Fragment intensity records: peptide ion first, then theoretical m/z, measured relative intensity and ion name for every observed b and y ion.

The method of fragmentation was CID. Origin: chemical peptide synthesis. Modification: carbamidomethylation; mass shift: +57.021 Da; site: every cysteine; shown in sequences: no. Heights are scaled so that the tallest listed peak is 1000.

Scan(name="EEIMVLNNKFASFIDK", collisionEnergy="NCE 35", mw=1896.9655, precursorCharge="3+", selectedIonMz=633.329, peak_list={
    648.851: (1000, "y11++"),
    698.385: (450, "y12++"),
    763.905: (250, "y13++"),
    592.309: (210, "y10++"),
    820.447: (120, "y14++"),
    680.361: (100, "y6"),
    609.324: (70, "y5"),
    827.430: (70, "y7"),
    535.287: (40, "y9++"),
    602.285: (30, "b5"),
    259.092: (10, "b2"),
    522.292: (10, "y4"),
    829.412: (10, "b7")
})

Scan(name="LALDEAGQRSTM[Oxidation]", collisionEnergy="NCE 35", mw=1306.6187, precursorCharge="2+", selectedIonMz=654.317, peak_list={
    695.314: (1000, "y6"),
    766.351: (640, "y7"),
    562.256: (510, "y10++"),
    1142.580: (440, "b11"),
    510.234: (430, "y4"),
    954.500: (410, "b9"),
    1010.421: (400, "y9"),
    613.319: (320, "b6"),
    895.394: (310, "y8"),
    1041.532: (300, "b10"),
    638.293: (200, "y5"),
    413.239: (160, "b4"),
    798.399: (150, "b8"),
    542.282: (140, "b5"),
    267.101: (120, "y2"),
    1123.505: (120, "y10"),
    354.133: (110, "y3"),
    597.775: (90, "y11++"),
    298.213: (60, "b3"),
    571.794: (50, "b11++"),
    505.714: (40, "y9++"),
    670.341: (40, "b7"),
    448.201: (20, "y8++"),
    477.754: (20, "b9++"),
    521.270: (20, "b10++"),
    185.128: (10, "b2")
})

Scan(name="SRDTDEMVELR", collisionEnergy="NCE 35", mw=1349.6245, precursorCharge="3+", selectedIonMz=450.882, peak_list={
    418.166: (1000, "b7++"),
    417.246: (840, "y3"),
    516.314: (720, "y4"),
    467.700: (410, "b8++"),
    288.203: (270, "y2"),
    258.661: (260, "y4++"),
    324.181: (250, "y5++"),
    704.285: (230, "b6"),
    835.325: (190, "b7"),
    575.242: (170, "b5"),
    647.354: (170, "y5"),
    352.646: (160, "b6++"),
    175.119: (130, "y1"),
    532.222: (130, "b9++"),
    588.764: (110, "b10++"),
    388.702: (90, "y6++"),
    460.215: (90, "b4"),
    244.140: (70, "b2"),
    359.167: (50, "b3"),
    554.253: (50, "y9++"),
    632.304: (50, "y10++"),
    496.740: (40, "y8++"),
    230.611: (20, "b4++"),
    446.216: (20, "y7++"),
    934.393: (10, "b8")
})

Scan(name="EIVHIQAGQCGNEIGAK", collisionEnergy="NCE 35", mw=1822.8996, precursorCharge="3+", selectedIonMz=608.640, peak_list={
    597.290: (1000, "b11++"),
    848.393: (860, "y8"),
    688.362: (720, "y7"),
    488.729: (490, "y9++"),
    424.700: (440, "y8++"),
    517.298: (440, "y5"),
    552.759: (420, "y11++"),
    568.779: (370, "b10++"),
    791.441: (240, "b7"),
    275.171: (150, "y3"),
    839.404: (150, "b16++"),
    976.452: (130, "y9"),
    388.255: (120, "y4"),
    631.341: (110, "y6"),
    718.833: (110, "b13++"),
    775.375: (110, "b14++"),
    720.404: (100, "b6"),
    592.345: (60, "b5"),
    673.330: (50, "y13++"),
    654.312: (40, "b12++"),
    741.860: (40, "y14++"),
    803.886: (40, "b15++"),
    847.936: (40, "y16++"),
    1033.473: (40, "y10"),
    479.261: (30, "b4"),
    218.150: (20, "y2"),
    243.134: (20, "b2"),
    344.685: (20, "y7++"),
    240.134: (10, "b4++"),
    259.153: (10, "y5++"),
    316.174: (10, "y6++"),
    396.224: (10, "b7++"),
    616.788: (10, "y12++"),
    1104.510: (10, "y11")
})